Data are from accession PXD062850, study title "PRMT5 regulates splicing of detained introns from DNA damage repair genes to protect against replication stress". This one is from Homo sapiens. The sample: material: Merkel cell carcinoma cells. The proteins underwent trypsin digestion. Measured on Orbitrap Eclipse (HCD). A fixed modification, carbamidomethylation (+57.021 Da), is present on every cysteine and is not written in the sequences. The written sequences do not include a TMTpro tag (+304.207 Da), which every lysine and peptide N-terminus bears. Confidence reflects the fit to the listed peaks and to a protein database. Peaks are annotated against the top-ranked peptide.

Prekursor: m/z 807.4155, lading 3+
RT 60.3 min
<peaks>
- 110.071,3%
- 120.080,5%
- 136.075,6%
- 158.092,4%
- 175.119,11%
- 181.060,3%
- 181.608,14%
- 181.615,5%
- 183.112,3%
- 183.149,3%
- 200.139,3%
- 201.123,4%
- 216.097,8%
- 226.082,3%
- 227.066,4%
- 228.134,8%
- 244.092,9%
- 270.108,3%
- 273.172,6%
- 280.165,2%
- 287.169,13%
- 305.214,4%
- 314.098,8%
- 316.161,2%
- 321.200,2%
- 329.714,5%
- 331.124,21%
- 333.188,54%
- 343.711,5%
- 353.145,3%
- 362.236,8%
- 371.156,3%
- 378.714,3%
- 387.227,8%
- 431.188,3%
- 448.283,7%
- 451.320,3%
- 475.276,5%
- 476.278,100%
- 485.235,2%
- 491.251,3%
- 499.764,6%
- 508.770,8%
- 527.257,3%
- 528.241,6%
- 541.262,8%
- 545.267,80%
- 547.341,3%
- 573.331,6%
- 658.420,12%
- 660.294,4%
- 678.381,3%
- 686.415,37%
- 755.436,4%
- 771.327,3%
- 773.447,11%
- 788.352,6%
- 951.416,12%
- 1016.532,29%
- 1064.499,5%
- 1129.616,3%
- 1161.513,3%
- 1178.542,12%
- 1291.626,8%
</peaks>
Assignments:
476.28  b2
545.27  y5
333.19  y3
686.42  b4
1016.53  b7
331.12  internal-SQD
658.42  a4
951.42  y8
1178.54  y10
175.12  y1
773.45  b5
244.09  internal-QD
216.10  y4-NH3²⁺
228.13  internal-LN
541.26  internal-PLSQD
1291.63  y11
362.24  b1
448.28  a2
788.35  y7
528.24  y5-NH3
573.33  b3
136.08  imm(Y)
1064.50  y9
660.29  y6
755.44  b5-H2O
305.21  intact tag
201.12  internal-LS
158.09  y1-NH3
771.33  y7-NH3
1129.62  b8
371.16  internal-PDGT
200.14  internal-LN-CO
527.26  y5-H2O
1161.51  y10-NH3
431.19  y4-NH3
270.11  internal-PDG
183.11  internal-LS-H2O
316.16  y3-NH3
Possible sequences:
1. GNPLSQDILNLYQDPDGTR 0.99
Elemental formula: C98[13C]7H167N27[15N]2O36
Bonds covered: 15 of 18
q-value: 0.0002
Order not shown by the fragments: Q6-D7, P15-D16, G17-T18